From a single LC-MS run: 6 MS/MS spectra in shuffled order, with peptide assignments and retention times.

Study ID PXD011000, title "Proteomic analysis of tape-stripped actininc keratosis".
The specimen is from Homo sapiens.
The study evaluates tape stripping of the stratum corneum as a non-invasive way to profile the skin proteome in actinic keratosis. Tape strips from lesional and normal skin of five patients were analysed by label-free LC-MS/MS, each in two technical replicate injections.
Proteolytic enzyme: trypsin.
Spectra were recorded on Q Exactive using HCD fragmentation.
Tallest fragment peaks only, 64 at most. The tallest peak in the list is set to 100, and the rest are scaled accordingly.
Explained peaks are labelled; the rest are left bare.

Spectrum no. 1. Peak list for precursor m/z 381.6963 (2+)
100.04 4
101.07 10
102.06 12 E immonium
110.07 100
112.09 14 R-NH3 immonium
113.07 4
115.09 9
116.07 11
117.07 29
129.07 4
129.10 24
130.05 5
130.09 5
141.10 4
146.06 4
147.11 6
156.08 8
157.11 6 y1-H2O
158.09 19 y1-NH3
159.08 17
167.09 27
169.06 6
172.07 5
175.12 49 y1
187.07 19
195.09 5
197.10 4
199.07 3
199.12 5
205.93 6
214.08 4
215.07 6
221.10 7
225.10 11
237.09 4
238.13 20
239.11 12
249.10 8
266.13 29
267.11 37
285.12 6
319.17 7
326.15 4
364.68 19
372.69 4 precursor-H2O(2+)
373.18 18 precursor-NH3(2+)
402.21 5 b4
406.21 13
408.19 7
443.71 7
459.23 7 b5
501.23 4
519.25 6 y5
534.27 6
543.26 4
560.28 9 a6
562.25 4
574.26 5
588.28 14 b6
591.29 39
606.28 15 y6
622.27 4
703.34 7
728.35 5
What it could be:
1) RSSAGER - 98%
tR = 15.9 min

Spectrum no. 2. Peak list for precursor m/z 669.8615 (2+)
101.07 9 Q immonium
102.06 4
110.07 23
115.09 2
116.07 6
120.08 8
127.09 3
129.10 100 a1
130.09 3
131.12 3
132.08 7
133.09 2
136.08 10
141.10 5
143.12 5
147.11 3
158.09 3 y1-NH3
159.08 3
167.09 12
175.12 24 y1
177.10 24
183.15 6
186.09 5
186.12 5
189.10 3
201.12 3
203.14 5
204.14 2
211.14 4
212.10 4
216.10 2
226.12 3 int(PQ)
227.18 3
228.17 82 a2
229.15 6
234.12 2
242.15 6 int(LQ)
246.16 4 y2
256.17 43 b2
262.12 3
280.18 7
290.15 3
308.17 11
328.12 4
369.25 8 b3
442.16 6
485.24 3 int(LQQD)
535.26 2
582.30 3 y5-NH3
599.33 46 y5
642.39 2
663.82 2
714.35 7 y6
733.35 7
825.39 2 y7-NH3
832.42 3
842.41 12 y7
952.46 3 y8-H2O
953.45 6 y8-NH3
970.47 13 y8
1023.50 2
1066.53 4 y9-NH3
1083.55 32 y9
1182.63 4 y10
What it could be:
1) [Carbamidomethyl]-VVLQQDPQQAR - 85%
2) another sequence or form - 15%
tR = 55.4 min

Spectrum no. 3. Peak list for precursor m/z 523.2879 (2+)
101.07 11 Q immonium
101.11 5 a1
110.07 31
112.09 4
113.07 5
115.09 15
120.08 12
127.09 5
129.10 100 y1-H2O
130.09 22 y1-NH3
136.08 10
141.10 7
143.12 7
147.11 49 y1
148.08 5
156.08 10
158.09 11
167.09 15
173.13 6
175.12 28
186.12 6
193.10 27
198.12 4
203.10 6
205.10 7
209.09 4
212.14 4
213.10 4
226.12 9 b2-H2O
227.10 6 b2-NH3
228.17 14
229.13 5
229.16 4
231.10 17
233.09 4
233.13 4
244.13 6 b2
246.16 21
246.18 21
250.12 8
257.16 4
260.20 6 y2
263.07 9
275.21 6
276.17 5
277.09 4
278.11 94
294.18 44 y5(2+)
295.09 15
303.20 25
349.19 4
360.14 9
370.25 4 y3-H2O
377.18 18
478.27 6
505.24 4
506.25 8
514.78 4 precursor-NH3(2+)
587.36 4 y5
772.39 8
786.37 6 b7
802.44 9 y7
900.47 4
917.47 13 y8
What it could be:
1) KDNTAQQIK - 98%
tR = 31.1 min

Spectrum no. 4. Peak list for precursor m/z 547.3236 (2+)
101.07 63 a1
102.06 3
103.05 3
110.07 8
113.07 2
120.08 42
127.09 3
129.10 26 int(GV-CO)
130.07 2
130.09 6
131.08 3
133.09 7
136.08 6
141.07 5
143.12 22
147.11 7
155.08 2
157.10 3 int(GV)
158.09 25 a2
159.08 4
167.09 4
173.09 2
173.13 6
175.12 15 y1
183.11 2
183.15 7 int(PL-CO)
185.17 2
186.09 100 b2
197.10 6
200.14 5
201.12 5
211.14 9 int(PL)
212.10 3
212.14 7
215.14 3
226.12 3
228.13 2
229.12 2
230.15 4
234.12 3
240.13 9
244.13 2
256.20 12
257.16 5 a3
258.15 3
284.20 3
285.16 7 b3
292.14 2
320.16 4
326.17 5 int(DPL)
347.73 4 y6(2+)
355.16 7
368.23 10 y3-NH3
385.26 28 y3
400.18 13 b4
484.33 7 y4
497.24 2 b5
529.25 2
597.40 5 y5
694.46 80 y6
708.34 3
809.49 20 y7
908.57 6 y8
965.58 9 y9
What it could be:
1) [Carbamidomethyl]-AGVDPLVPLR - 85%
2) another sequence or form - 15%
tR = 99.5 min

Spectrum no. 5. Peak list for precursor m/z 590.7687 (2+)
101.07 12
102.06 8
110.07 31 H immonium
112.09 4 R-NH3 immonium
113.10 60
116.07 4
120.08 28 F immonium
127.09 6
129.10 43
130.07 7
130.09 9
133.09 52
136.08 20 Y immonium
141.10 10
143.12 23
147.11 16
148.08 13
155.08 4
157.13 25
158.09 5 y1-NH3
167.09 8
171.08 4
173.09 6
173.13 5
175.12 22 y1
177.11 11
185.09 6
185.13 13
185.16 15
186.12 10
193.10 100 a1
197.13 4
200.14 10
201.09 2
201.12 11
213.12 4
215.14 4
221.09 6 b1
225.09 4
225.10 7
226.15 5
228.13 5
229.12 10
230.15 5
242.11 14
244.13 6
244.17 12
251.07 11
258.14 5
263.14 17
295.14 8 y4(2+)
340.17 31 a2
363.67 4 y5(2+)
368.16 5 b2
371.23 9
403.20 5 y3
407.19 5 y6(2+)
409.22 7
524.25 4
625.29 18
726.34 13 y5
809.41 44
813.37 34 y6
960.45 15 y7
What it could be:
1) [Carbamidomethyl]-YFSHWNNR - 85%
2) another sequence or form - 15%
tR = 64.0 min

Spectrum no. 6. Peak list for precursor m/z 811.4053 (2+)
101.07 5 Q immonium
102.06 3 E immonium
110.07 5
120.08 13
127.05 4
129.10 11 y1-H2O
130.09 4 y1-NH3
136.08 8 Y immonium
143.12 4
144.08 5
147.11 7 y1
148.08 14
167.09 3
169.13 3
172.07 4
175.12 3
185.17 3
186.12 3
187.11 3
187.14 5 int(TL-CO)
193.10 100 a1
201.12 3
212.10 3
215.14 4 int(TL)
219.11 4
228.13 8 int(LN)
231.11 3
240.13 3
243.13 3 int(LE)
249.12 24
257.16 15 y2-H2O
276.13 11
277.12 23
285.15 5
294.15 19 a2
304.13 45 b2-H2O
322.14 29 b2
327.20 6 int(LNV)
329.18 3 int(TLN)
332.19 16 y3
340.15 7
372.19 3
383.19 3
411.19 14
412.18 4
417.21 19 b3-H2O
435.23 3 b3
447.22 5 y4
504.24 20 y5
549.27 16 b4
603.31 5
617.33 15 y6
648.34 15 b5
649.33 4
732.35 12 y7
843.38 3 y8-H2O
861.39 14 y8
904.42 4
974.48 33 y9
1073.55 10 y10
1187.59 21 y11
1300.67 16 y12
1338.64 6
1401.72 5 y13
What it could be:
1) [Carbamidomethyl]-YTLNVLEDLGDGQK - 90%
tR = 111.7 min